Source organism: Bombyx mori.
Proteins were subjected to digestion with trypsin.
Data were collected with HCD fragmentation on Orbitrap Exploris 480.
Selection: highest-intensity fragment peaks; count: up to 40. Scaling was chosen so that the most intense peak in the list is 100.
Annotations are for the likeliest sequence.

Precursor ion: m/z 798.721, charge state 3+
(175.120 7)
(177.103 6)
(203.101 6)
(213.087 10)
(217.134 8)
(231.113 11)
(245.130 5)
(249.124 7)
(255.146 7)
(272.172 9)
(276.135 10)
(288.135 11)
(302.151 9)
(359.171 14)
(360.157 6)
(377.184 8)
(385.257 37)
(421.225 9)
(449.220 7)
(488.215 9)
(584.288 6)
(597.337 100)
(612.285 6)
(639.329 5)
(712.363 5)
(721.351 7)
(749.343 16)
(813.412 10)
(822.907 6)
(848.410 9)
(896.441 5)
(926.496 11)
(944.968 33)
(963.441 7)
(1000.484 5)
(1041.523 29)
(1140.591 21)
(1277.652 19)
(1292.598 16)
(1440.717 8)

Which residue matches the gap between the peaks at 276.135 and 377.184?
The peaks are 101.049 apart, matching threonine (T) with residue mass 101.048.

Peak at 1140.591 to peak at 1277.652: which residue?
The two peaks differ by 137.061; this matches histidine (H), residue mass 137.059.

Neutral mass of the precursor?
M = (m/z − 1.00728) × 3 = 2393.141 Da.

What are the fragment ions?
y1: 175.120
internal-DP: 213.087
internal-PF-CO: 217.134
internal-FT-H2O: 231.113
internal-PF: 245.130
internal-FT: 249.124
y2-NH3: 255.146
y2: 272.172
b3: 276.135
internal-PFG: 302.151
b4-H2O: 359.171
b4: 377.184
y3: 385.257
internal-PFGF: 449.220
b5-H2O: 488.215
y5: 597.337
internal-PFGFY: 612.285
y11^2+: 639.329
y6: 712.363
internal-PFGFYH: 749.343
y7: 813.412
y14^2+: 822.907
y15^2+: 896.441
y8: 926.496
y16^2+: 944.968
y17-H2O^2+: 1000.484
y9: 1041.523
y10: 1140.591
y11: 1277.652
y12: 1440.717

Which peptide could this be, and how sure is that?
{"AGFTEPFGFYHVDITDPDLPR": "firm, 99%"}

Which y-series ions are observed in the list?
y1, y2, y3, y5, y6, y7, y8, y9, y10, y11, y12, y14, y15 and y16.

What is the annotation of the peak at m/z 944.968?
Peak at m/z 944.968, assigned y16^2+: the last 16 residues (PFGFYHVDITDPDLPR), charge 2+.

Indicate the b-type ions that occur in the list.
b3 and b4.